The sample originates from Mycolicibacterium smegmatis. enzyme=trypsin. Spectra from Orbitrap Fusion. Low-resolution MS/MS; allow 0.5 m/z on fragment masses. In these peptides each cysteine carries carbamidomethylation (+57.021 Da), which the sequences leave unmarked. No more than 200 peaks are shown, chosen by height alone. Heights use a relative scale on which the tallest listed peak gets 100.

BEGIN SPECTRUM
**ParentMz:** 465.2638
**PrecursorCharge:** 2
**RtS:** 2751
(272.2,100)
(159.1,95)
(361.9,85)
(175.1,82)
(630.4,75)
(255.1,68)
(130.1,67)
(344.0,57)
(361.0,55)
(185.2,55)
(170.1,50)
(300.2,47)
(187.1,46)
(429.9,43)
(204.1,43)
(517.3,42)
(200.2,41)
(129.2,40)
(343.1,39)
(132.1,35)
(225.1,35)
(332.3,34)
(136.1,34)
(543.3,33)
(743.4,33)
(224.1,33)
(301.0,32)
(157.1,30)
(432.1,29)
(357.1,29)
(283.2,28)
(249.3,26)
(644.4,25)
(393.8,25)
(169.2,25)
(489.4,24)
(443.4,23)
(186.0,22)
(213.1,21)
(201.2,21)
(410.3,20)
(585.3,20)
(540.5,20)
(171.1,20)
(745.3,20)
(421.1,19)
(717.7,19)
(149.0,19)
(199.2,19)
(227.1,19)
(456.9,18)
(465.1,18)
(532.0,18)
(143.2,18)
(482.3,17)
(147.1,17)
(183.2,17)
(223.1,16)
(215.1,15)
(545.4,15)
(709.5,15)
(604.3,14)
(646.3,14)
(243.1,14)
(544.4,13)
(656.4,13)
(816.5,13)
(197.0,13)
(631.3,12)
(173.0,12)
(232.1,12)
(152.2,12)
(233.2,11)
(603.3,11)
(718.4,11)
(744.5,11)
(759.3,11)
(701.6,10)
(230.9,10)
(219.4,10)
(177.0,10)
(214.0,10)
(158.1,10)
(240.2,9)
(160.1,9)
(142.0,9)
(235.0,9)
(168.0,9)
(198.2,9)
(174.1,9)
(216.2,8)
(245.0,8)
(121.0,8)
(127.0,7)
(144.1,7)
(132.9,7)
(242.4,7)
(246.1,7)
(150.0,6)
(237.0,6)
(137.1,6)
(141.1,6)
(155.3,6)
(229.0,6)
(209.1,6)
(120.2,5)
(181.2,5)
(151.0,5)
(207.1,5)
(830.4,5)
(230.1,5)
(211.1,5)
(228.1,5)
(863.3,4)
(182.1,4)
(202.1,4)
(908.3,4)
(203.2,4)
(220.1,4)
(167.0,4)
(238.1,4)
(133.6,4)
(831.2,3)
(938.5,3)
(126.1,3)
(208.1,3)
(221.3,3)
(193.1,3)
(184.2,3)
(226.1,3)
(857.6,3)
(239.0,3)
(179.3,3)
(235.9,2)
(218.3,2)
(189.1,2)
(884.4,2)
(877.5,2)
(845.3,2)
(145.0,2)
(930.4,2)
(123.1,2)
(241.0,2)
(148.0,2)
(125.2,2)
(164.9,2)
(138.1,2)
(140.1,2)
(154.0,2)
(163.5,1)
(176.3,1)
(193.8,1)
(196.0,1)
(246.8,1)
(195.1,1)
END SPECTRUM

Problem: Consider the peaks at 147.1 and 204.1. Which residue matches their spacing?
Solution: gap=57.0; residue=glycine (G); residue mass=57.0

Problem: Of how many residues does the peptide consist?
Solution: It has 9 residues.

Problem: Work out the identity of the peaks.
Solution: y1 +K 147.1; y2 +G 204.1; y4 +GA 332.3; y6 +GQ 517.3; y7 +L 630.4; y8 +L 743.4; b2 +WL 300.2; a2 272.2; y7+i 631.3; y8+i 744.5

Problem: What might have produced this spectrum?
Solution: WLLGQGAGK
Conf.: 0.99
Other contenders: none

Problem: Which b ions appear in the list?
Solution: b2.

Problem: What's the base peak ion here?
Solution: m/z: 272.2 | Ion: a2 | Description: the first 2 residues (WL), charge 1+, minus CO

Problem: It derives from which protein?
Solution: AMP-binding enzyme (MSMEG_3468, A0QXY3), residues 47 to 55.